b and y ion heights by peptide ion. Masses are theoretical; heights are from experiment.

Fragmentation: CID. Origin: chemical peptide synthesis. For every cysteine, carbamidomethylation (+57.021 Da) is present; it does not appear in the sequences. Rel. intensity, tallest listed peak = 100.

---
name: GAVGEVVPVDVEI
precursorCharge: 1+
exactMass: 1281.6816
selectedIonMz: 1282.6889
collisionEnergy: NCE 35
mz_values: [513.267,612.335,671.361,709.388,770.429,808.456,923.483,1022.552,1055.562,1151.594]
intensity_values: [6,22,100,6,14,14,25,54,10,41]
annotation: ["b6","b7","y6","b8","y7","b9","b10","b11","y10","b12"]

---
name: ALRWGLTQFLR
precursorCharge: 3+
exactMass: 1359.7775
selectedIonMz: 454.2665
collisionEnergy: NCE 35
mz_values: [175.119,185.128,218.139,282.169,288.203,292.669,332.692,341.230,349.211,389.235,399.735,417.745,435.271,463.764,510.785,527.309,537.298,563.330,584.330,588.835,593.840,645.378,664.378,697.414,777.462,798.462,926.521]
intensity_values: [8,6,3,11,21,3,66,13,27,4,70,1,100,21,6,4,20,73,14,42,6,3,32,49,1,10,1]
annotation: ["y1","b2","y3(2+)","y4(2+)","y2","b5(2+)","y5(2+)","b3","b6(2+)","y6(2+)","b7(2+)","y7(2+)","y3","b8(2+)","y8(2+)","b4","b9(2+)","y4","b5","y9(2+)","b10(2+)","y10(2+)","y5","b6","y6","b7","b8"]

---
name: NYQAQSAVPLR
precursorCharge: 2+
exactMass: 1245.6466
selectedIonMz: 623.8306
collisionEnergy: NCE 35
mz_values: [278.114,385.256,406.172,477.209,484.324,485.277,555.361,566.809,605.268,642.393,692.300,763.337,770.452,841.489,862.405,969.548,1072.542]
intensity_values: [3,100,6,8,20,9,12,7,19,12,3,9,8,14,57,12,3]
annotation: ["b2","y3","b3","b4","y4","y9(2+)","y5","y10(2+)","b5","y6","b6","b7","y7","y8","b8","y9","b10"]

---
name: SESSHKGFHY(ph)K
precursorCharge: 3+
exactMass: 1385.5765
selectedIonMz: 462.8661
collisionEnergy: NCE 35
mz_values: [217.082,264.104,304.114,357.164,366.149,390.142,391.146,430.197,430.698,499.228,527.201,528.205,542.242,585.758,620.743,650.280,656.300,731.291,859.386]
intensity_values: [13,2,1,1,4,3,11,6,9,11,2,2,16,100,2,3,1,4,1]
annotation: ["b2","y3(2+)","b3","b7(2+)","y5(2+)","y2","b4","y6(2+)","b8(2+)","b9(2+)","y3","b5","y8(2+)","y9(2+)","b10(2+)","y10(2+)","b6","y5","y6"]

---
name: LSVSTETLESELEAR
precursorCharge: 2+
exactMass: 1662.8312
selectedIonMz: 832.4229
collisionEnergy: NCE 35
mz_values: [246.156,300.192,375.199,387.224,488.271,617.314,682.831,704.357,718.362,732.365,775.881,946.484,960.488,1047.520,1176.563,1277.622,1289.647,1364.654,1418.690,1463.722,1489.727]
intensity_values: [12,2,22,4,35,34,32,100,6,21,3,47,12,80,47,24,11,36,11,4,7]
annotation: ["y2","b3","y3","b4","b5","b6","y12(2+)","y6","b7","y13(2+)","y14(2+)","y8","b9","b10","b11","y11","b12","y12","b13","y13","b14"]

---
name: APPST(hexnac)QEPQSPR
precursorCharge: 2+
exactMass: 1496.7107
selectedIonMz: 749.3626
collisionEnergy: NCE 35
mz_values: [266.150,272.172,353.182,359.204,487.262,584.315,616.791,657.309,665.318,713.358,841.416,914.410,1011.463,1139.521,1145.543,1226.554,1232.575,1329.628]
intensity_values: [6,10,3,11,3,100,3,4,65,60,27,12,2,2,2,2,2,38]
annotation: ["b3","y2","b4","y3","y4","y5","y9(2+)","b5","y10(2+)","y6","y7","b7","b8","b9","y8","b10","y9","y10"]

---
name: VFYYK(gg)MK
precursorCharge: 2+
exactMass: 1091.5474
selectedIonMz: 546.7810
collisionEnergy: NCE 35
mz_values: [247.144,278.153,342.181,408.208,410.207,423.713,473.728,497.247,520.291,573.271,683.354,815.409,846.418,946.449,993.486]
intensity_values: [25,4,1,3,9,15,3,15,20,5,26,7,100,8,5]
annotation: ["b2","y2","y4(2+)","b5(2+)","b3","y5(2+)","b6(2+)","y6(2+)","y3","b4","y4","b5","y5","b6","y6"]